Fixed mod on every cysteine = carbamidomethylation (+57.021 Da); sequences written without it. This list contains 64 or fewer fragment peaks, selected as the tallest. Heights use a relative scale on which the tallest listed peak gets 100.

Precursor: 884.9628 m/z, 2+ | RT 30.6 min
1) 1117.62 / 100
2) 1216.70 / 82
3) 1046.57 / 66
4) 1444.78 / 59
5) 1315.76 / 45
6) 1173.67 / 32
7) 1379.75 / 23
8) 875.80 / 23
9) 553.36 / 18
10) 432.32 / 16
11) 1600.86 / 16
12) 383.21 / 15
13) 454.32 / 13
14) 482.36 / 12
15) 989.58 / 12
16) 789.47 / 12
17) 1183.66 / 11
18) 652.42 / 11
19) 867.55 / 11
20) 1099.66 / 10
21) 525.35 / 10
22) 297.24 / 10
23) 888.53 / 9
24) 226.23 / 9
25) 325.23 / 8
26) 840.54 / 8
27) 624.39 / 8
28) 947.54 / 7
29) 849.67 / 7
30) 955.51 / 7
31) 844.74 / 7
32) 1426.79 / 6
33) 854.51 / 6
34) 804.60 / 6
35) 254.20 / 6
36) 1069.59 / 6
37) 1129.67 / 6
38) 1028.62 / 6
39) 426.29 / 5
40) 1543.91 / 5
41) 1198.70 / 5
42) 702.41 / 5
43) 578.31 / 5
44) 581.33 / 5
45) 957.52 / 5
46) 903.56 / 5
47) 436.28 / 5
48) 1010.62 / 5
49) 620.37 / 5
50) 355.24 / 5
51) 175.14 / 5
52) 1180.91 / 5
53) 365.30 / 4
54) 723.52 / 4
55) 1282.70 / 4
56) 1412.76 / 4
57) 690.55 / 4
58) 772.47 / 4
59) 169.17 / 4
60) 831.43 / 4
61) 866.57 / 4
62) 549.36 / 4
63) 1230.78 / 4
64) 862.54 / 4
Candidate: APGVEVVAGTVNQDGSLR
Conf.: secure
Mods: none
Calculated monoisotopic mass: 1767.9115 Da
Precursor mass error: -0.3 ppm
Matched intensity: 72%
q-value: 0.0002
Precursor neutral mass: 1767.911 Da
Matched peaks:
m/z 169.17: b2
m/z 175.14: y1
m/z 226.23: b3
m/z 297.24: a4
m/z 325.23: b4
m/z 426.29: a5
m/z 432.32: y4
m/z 436.28: b5-H2O
m/z 454.32: b5
m/z 525.35: a6
m/z 553.36: b6
m/z 624.39: a7
m/z 652.42: b7
m/z 723.52: b8
m/z 789.47: y7
m/z 840.54: y17-H2O 2+
m/z 849.67: y17 2+
m/z 875.80: p-H2O 2+
m/z 888.53: y8
m/z 989.58: y9
m/z 1028.62: y10-H2O
m/z 1046.57: y10
m/z 1099.66: y11-H2O
m/z 1117.62: y11
m/z 1198.70: y12-H2O
m/z 1216.70: y12
m/z 1315.76: y13
m/z 1426.79: y14-H2O
m/z 1444.78: y14
m/z 1543.91: y15
m/z 1600.86: y16

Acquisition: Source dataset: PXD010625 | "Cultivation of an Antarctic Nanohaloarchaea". Sample details: run type: fraction series; organism: Candidatus Nanohaloarchaeum antarcticus with Halorubrum lacusprofundi (enrichment co-culture); material: cells (whole cell protein extract); extract: SDS-PAGE gel slice, in-gel trypsin digest; fraction: gel slice 95-175 kDa. The protein sample was treated with trypsin for digestion. Spectra from Orbitrap Fusion Lumos. Fragments were measured at unit resolution, so match them within 0.5 m/z.